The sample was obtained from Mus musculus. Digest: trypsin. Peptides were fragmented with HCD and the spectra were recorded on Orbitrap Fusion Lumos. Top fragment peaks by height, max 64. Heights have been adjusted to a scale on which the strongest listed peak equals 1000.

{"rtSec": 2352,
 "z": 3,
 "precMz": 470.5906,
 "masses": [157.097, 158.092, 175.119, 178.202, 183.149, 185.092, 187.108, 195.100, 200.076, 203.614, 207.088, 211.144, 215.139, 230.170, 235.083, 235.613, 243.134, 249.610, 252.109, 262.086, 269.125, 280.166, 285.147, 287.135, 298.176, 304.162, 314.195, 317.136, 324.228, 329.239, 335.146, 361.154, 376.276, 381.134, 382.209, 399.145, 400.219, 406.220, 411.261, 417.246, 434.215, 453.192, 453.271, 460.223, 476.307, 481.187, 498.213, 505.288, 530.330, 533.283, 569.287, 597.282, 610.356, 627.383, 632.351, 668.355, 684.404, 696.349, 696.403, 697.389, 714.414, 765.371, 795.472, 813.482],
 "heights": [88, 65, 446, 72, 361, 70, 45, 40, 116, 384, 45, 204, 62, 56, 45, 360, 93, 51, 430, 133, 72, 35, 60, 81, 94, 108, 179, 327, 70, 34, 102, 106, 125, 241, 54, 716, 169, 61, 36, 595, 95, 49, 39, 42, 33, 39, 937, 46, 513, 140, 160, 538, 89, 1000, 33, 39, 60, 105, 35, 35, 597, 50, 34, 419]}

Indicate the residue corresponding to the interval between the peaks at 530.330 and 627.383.
They sit 97.053 apart, and that matches proline (P) (residue mass 97.053).

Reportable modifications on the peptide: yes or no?
Yes, the following: oxidation on M3.

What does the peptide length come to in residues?
Residue count: 12.

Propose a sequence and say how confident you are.
* HNM(+15.99)VVVSPILER | firm

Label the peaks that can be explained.
int(SP-CO) (157.097), y1-NH3 (158.092), y1 (175.119), int(PI-CO) (183.149), int(SP) (185.092), int(VS) (187.108), b3++ (200.076), int(PI) (211.144), int(LE-CO) (215.139), b2-NH3 (235.083), int(LE) (243.134), b4++ (249.610), b2 (252.109), int(NM(+15.99)) (262.086), int(SPI-H2O) (280.166), y2-NH3 (287.135), int(SPI) (298.176), y2 (304.162), y5++ (314.195), int(PIL) (324.228), b3-CH4SO (335.146), int(NM(+15.99)V) (361.154), b3-H2O (381.134), b3 (399.145), y3-NH3 (400.219), int(SPIL) (411.261), y3 (417.246), b4-CH4SO (434.215), int(PILE) (453.271), int(NM(+15.99)VV) (460.223), b4-NH3 (481.187), b4 (498.213), y4 (530.330), b5-CH4SO (533.283), a5 (569.287), b5 (597.282), y5-NH3 (610.356), y5 (627.383), b6-CH4SO (632.351), a6 (668.355), b6 (696.349), y6-H2O (696.403), y6-NH3 (697.389), y6 (714.414), b7-H2O (765.371), y7-H2O (795.472), y7 (813.482)